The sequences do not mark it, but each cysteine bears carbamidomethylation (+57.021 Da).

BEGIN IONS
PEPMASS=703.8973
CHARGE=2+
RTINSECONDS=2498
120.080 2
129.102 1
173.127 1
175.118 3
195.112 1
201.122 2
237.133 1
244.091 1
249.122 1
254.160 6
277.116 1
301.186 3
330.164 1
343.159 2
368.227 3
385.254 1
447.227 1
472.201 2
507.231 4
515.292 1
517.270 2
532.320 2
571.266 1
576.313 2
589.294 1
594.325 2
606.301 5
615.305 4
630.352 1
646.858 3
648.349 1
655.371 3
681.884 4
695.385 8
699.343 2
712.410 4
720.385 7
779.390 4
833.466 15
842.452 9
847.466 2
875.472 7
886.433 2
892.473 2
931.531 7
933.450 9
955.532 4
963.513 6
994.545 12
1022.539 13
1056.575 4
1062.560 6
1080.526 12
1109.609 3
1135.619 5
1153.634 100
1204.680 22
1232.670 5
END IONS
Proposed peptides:
1) PRPTIFYFPLR, confident
PTMs: none
Formula: C70H103N17O14
Calculated monoisotopic mass: 1405.7870 Da
Mass error: -5.0 ppm
Intensity explained: 64%
Bond coverage: 9 of 10
Protein: glutathione transferase (PPAR00522_LOCUS13798, A0A7S0V6R1)
Order not fixed by the main ion series: P9-L10
Fragment ions: 120.080 imm(F) | 175.118 y1 | 237.133 b2-NH3 | 254.160 b2 | 368.227 y3-NH3 | 385.254 y3 | 515.292 y4-NH3 | 532.320 y4 | 646.858 y10-NH3++ | 655.371 y10++ | 695.385 y5 | 712.410 b6 | 842.452 y6 | 875.472 b7 | 955.532 y7 | 994.545 a8 | 1022.539 b8 | 1056.575 y8 | 1135.619 y9-H2O | 1153.634 y9 | 1204.680 a10 | 1232.670 b10

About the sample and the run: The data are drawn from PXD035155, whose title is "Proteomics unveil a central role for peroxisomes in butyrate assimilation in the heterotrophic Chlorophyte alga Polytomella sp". Sample species: Polytomella sp. SAG 198.80. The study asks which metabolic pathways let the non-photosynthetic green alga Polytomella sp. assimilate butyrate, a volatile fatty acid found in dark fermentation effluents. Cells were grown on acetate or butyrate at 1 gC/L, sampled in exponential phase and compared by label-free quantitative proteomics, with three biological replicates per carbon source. The sample: strain: SAG 198.80; material: cells; medium: HAP medium with acetate (1 gC/L); time: exponential growth phase. Peptides were produced with trypsin as the protease. The data come from Q Exactive HF.